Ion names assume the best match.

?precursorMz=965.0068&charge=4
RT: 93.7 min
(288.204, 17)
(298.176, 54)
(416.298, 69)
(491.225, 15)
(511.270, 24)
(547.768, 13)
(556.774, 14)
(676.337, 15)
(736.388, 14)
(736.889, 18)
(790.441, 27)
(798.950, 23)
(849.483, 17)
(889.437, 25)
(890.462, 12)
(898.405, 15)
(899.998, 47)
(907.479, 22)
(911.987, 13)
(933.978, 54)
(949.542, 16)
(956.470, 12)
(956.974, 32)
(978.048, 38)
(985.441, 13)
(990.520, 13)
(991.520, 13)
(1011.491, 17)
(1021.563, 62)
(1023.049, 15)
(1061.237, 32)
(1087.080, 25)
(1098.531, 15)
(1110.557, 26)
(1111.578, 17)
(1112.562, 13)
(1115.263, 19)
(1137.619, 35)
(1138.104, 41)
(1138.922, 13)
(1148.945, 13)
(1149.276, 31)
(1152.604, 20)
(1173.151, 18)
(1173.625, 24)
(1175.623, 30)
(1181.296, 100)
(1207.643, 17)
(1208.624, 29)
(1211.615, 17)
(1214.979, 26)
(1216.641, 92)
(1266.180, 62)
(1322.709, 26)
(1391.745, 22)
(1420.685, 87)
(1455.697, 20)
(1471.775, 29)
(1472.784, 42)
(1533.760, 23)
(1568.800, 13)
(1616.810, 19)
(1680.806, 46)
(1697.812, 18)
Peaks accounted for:
416.298,y3
798.950,y14++
849.483,y15++
899.998,y16++
949.542,y17++
978.048,y18++
1021.563,y19++
1087.080,y20++
1137.619,y21++
1216.641,y23++
1266.180,y24++
1322.709,y25++
1115.263,y31+++
1148.945,y32+++
1181.296,y33+++
1214.979,y34+++
790.441,y14-NH3++
1207.643,y23-H2O++
298.176,b3-H2O
1149.276,y32+++ 13C
Possible identities:
1) LTTPTYGDLNHLVSATMSGVTTSLRFPGQLNAD(-h2o)LRK (prob. 25%)
2) LTTPTYGDLNHLVSATMSGVTTS(-h2o)LRFPGQLNADLRK (prob. 10%)
Precursor neutral mass: 3855.998 Da

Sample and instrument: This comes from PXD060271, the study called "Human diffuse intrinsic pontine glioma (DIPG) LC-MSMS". The sample was obtained from Homo sapiens. The protein sample was treated with trypsin for digestion. Spectra were recorded on Q Exactive HF using HCD fragmentation.